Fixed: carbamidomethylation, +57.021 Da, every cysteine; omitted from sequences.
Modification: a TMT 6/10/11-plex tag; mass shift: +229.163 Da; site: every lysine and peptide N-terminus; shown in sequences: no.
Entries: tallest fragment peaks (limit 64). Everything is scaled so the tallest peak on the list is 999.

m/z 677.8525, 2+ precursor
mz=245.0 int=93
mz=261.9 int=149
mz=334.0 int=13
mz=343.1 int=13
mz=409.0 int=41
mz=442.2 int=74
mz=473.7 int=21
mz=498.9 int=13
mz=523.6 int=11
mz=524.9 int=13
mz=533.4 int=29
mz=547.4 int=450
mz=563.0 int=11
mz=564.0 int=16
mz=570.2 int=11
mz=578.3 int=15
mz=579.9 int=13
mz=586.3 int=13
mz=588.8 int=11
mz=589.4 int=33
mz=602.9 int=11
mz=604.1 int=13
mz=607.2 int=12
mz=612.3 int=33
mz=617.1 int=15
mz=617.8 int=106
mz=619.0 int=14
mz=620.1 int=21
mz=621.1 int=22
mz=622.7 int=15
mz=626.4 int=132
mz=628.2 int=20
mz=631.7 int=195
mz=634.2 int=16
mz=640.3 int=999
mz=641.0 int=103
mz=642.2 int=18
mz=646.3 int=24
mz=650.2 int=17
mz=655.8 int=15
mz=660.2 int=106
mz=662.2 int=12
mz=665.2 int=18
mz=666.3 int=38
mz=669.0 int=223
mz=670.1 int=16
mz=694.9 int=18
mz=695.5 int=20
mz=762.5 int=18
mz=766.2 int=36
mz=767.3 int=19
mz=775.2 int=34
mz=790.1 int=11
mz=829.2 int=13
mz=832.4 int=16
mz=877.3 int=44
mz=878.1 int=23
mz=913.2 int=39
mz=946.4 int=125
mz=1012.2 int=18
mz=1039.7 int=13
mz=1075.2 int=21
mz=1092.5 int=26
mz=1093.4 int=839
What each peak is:
261.9,y2
409.0,y3
766.2,y7
913.2,y8
442.2,b2
589.4,b3
660.2,b4
775.2,b5
946.4,b7
1093.4,b8
245.0,y2-NH3
669.0,parent-H2O++
767.3,y7 iso1
Peptide: IVFADGNFWG [very high]
Molecular formula: C63[13C]4H92N13[15N]O16
Error: -1.2 ppm
Share of listed intensity explained: 39%
Neutral mass: 1353.690 Da
Cleavage: one end was not made by the enzyme

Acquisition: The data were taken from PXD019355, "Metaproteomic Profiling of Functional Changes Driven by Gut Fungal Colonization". Derived from Mus musculus. Sample conditions: material: jejunal tissue. The proteins had been digested by trypsin. Mass spectrometer Orbitrap Fusion Lumos, fragmentation CID. Fragment tolerance: 0.5 m/z.